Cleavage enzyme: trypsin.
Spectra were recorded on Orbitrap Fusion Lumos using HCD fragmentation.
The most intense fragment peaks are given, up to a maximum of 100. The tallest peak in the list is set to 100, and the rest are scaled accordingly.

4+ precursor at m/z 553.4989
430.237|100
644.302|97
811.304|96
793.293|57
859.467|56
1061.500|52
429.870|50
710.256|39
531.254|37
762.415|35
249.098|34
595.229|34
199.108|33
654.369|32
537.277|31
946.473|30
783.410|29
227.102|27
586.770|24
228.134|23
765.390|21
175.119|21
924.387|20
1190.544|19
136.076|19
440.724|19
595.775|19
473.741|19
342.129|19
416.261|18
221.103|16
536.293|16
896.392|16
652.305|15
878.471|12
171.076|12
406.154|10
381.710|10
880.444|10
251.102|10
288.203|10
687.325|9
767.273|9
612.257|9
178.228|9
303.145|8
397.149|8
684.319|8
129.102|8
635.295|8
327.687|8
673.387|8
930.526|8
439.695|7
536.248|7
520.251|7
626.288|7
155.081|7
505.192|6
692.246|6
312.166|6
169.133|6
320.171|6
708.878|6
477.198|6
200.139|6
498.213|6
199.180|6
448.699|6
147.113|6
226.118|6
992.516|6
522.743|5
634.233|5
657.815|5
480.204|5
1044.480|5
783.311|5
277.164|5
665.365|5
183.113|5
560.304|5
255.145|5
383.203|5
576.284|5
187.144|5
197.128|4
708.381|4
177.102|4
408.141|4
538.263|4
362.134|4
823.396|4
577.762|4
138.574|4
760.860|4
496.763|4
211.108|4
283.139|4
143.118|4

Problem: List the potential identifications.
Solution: YRC[Carbamidomethyl]N[Deamidated]DTIPEDYETHQLR
Probability: 99%

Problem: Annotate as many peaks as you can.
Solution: 175.119 = y1+ +R, 288.203 = y2+ +L, 416.261 = y3+ +Q, 277.164 = y4++ +H, 654.369 = y5+ +T, 327.687 = y5++, 783.410 = y6+ +E, 946.473 = y7+ +Y, 473.741 = y7++, 1061.500 = y8+ +D, 531.254 = y8++, 1190.544 = y9+ +E, 595.775 = y9++, 644.302 = y10++ +P, 429.870 = y10+++, 320.171 = b2+ +YR, 480.204 = b3+ +C[Carbamidomethyl], 595.229 = b4+ +N[Deamidated], 710.256 = b5+ +D, 811.304 = b6+ +T, 406.154 = b6++, 924.387 = b7+ +I, 536.293 = y4-NH3+, 383.203 = y6-H2O++, 1044.480 = y8-NH3+, 522.743 = y8-NH3++, 586.770 = y9-H2O++, 635.295 = y10-H2O++, 303.145 = b2-NH3+, 692.246 = b5-H2O+, 793.293 = b6-H2O+, 397.149 = b6-H2O++, 783.311 = a6+, 896.392 = a7+, 199.108 = internal PE-CO, 227.102 = internal PE, 342.129 = internal PED, 408.141 = internal EDY, 505.192 = internal PEDY, 634.233 = internal PEDYE, 136.076 = imm(Y)